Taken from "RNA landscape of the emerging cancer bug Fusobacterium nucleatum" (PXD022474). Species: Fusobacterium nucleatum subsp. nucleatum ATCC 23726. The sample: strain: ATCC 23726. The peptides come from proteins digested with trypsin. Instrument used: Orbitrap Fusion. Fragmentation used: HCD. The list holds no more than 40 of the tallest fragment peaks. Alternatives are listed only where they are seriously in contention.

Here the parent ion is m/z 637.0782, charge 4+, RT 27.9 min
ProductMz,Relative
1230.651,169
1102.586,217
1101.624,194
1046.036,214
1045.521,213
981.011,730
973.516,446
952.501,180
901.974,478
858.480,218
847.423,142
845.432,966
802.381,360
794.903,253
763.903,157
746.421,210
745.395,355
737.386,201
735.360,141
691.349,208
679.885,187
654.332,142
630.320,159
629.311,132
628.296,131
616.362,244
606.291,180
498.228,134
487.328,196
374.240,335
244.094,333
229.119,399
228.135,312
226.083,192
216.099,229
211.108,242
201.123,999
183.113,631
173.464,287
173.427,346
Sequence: EVINEGTLTDDKEKDLEEIGGLK (confidence 99%)
Modifications: none
Mass error: +1.2 ppm
Matched intensity: 68%
Bond coverage: 18 of 22
Source protein: Autotransporter beta-domain protein (HMPREF0397_1283, D5RDJ8)
Position in protein: 427-449
Neutral mass: 2544.284 Da
Peak labels: a2 = 201.123, b2-H2O = 211.108, NE-H2O internal = 226.083, IN internal = 228.135, b2 = 229.119, NE internal = 244.094, y4 = 374.240, y5 = 487.328, y6 = 616.362, y18³⁺ = 654.332, y12²⁺ = 679.885, y20³⁺ = 735.360, y13²⁺ = 737.386, y7 = 745.395, y14²⁺ = 794.903, y15²⁺ = 845.432, y8 = 858.480, y16²⁺ = 901.974, y17²⁺ = 952.501, y9 = 973.516, y18²⁺ = 981.011, y19²⁺ = 1045.521, y10 = 1101.624, y11 = 1230.651